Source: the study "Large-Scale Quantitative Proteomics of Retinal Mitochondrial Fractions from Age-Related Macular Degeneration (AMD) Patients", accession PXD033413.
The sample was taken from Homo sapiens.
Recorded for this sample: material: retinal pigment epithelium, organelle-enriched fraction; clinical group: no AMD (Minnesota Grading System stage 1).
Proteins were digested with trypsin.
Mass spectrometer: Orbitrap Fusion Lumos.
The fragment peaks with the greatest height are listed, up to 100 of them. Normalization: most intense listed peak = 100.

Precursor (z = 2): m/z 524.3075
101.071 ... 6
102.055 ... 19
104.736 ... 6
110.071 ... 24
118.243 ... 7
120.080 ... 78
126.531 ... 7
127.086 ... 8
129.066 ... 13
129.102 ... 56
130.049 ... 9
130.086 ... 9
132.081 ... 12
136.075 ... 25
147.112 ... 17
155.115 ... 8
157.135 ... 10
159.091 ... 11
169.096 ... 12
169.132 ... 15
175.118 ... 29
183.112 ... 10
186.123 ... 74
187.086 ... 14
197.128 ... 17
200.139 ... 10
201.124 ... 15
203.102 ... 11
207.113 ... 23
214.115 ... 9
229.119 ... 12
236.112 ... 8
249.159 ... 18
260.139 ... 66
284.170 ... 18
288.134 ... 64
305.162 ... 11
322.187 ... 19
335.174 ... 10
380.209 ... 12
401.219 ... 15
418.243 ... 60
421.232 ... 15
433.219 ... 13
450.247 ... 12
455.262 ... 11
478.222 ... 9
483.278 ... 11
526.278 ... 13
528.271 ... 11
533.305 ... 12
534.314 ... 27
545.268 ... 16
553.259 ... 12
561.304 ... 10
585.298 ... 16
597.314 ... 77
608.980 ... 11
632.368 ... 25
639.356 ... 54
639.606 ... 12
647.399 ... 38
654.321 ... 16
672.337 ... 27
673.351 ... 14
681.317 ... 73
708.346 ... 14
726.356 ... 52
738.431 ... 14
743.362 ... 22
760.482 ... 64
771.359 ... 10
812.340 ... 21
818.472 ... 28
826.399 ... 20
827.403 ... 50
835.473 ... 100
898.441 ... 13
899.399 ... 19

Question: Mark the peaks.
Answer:
  110.071 H immonium
  129.102 y1-H2O
  130.086 y1-NH3
  147.112 y1
  159.091 W immonium
  260.139 a2
  284.170 y2
  288.134 b2
  401.219 b3
  421.232 y3
  534.314 y4
  647.399 y5
  760.482 y6

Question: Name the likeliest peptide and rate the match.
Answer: TWLILHHK (0.99)

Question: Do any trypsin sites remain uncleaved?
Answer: No missed cleavages.